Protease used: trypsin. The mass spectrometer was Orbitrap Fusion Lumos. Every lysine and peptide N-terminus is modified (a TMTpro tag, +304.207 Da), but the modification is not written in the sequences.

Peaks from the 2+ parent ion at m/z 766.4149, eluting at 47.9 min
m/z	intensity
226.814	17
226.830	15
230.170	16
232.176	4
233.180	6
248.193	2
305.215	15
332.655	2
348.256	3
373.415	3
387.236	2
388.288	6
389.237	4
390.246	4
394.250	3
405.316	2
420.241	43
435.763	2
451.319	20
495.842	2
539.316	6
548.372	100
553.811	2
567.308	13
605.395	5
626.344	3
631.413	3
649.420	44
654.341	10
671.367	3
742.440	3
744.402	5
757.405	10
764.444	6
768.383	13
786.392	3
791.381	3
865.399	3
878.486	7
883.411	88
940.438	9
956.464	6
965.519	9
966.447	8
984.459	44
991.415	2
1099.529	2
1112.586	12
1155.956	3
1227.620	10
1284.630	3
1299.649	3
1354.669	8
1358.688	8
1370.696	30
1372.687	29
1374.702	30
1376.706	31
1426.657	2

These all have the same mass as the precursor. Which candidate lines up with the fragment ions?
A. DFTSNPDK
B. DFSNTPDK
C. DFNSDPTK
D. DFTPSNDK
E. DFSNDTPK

E.

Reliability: secure
Ions assigned: 305.215 = tag ion, 420.241 = b1, 451.319 = y1, 539.316 = a2, 548.372 = y2, 567.308 = b2, 626.344 = a3, 631.413 = y3-H2O, 649.420 = y3, 654.341 = b3, 757.405 = precursor-H2O 2+, 764.444 = y4, 768.383 = b4, 865.399 = b5-H2O, 878.486 = y5, 883.411 = b5, 956.464 = a6, 965.519 = y6, 966.447 = b6-H2O, 984.459 = b6, 1112.586 = y7